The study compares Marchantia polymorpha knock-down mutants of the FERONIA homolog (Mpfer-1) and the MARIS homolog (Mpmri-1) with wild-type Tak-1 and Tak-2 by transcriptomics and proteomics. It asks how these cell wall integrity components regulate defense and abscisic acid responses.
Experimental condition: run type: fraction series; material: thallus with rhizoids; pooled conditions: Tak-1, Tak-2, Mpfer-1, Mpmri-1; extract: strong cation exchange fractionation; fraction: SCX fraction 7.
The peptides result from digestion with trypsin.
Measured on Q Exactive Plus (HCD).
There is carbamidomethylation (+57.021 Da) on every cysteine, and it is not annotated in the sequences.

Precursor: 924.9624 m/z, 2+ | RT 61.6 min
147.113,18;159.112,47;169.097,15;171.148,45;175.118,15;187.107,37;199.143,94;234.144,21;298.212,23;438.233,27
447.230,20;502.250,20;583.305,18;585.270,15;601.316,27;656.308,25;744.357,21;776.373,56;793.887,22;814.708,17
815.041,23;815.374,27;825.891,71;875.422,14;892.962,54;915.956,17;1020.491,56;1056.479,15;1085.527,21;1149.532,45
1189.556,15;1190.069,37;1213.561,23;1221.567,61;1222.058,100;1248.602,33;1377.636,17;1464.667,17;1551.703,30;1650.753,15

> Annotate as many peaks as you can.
{"y1+": 147.11, "internal VS-CO": 159.11, "internal VS-H2O": 169.10, "a2+": 171.15, "internal VS": 187.11, "b2+": 199.14, "y2+": 234.14, "b3+": 298.21, "y4+": 438.23, "b6-H2O+": 583.31, "y5+": 585.27, "b6+": 601.32, "y6+": 656.31, "y16-CH4SO++": 793.89, "y16++": 825.89, "y17++": 875.42, "prec-CH4SO++": 892.96, "prec-H2O++": 915.96, "y10+": 1020.49, "y11-CH4SO+": 1085.53, "y11+": 1149.53, "y12+": 1248.60, "y13+": 1377.64, "y14+": 1464.67, "y15+": 1551.70, "y16+": 1650.75}

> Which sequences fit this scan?
VVVSSEVEGGHLAM(+15.99)GFSK (prob. 0.99)

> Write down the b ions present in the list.
b2, b3 and b6.

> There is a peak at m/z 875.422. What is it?
That peak, m/z 875.422, is y17++: the last 17 residues (VVSSEVEGGHLAMGFSK), charge 2+.

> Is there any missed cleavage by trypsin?
Zero missed sites.